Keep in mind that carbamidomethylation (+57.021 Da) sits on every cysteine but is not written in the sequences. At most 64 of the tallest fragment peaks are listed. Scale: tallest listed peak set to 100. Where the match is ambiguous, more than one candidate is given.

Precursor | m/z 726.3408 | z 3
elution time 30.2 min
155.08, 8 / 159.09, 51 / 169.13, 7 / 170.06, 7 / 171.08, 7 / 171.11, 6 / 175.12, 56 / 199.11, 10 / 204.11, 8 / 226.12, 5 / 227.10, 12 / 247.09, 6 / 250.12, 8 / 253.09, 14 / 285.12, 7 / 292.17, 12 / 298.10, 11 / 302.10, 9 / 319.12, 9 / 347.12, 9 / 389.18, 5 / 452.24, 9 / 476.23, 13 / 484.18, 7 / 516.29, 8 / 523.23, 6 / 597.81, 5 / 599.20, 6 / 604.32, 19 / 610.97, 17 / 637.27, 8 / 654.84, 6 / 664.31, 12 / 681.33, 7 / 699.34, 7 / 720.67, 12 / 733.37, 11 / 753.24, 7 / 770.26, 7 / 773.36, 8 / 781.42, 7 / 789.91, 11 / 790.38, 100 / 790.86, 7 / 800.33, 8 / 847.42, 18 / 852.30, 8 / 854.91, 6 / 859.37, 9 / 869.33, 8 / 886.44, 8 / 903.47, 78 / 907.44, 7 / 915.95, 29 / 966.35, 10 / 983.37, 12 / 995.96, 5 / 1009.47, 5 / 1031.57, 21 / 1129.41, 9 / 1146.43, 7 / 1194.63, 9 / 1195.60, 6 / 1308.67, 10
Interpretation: WCHDNGVNYKIGEKWDR
Posterior probability: 99%
Molecular formula: C96H137N29O28S; Theoretical neutral mass: 2175.9909 Da; Error: +4.5 ppm; Order not fixed by the main ion series: N5-G6, W15-D16
Peak identities: 159.09 -> imm W, 171.11 -> int. IG, 175.12 -> y1, 253.09 -> int. HD, 292.17 -> int. YK, 298.10 -> int. CH, 319.12 -> a2, 347.12 -> b2, 452.24 -> y7++, 476.23 -> y3, 484.18 -> b3, 516.29 -> y8++, 597.81 -> y9++, 599.20 -> b4, 604.32 -> y4, 610.97 -> y15+++, 654.84 -> y10++, 664.31 -> y16+++, 720.67 -> prec-NH3+++, 733.37 -> y5, 753.24 -> b6-NH3, 770.26 -> b6, 773.36 -> y6-NH3, 789.91 -> y13++, 790.38 -> y6, 847.42 -> y14++, 852.30 -> b7-NH3, 869.33 -> b7, 886.44 -> y7-NH3, 903.47 -> y7, 907.44 -> y15-NH3++, 915.95 -> y15++, 966.35 -> b8-NH3, 983.37 -> b8, 995.96 -> y16++, 1031.57 -> y8, 1129.41 -> b9-NH3, 1146.43 -> b9, 1194.63 -> y9, 1308.67 -> y10

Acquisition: Sampled organism(s): Homo sapiens. Sample conditions: strain: primary adipose-derived stem cells; medium: StemPro E8 serum- and albumin-free medium; time: 24 h preconditioning; method: nanoUPLC C18 reversed phase, Q Exactive Plus, positive mode, label-free. The peptides come from proteins digested with trypsin. The technique used to fragment the peptides was HCD.